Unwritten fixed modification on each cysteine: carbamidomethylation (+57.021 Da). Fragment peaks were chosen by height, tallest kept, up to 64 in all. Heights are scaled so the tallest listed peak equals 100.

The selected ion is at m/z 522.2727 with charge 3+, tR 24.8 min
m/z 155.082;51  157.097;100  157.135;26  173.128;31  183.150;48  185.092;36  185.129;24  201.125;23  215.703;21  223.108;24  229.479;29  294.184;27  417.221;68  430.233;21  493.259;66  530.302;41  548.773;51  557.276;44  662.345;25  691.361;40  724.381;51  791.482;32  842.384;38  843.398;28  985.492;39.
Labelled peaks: 417.221 = y4+ | 530.302 = y5+ | 724.381 = y7+ | 985.492 = y9+ | 493.259 = y9++ | 557.276 = y10++ | 662.345 = y12++ | 185.092 = b2+ | 548.773 = y10-NH3++ | 157.097 = a2+ | 155.082 = internal-PG
Candidates, best first: {"SPGPIQFNGHLGNAR": "almost certain"}
Molecular formula: C68H105N23O20
Precursor error: +3.6 ppm
Share of listed intensity explained: 58%
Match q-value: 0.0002
Measured neutral mass: 1563.796 Da
Order not shown by the fragments: S1-P2, P4-I5, F7-N8, G9-H10, G12-R15

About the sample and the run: Sample details: organism: Plasmodium falciparum; strain: NF54; extract: streptavidin pull-down of biotinylated proteins; method: nanoLC-MS/MS Orbitrap Exploris 480 DDA positive mode. The proteins had been digested by trypsin. For these spectra the fragmentation method was HCD.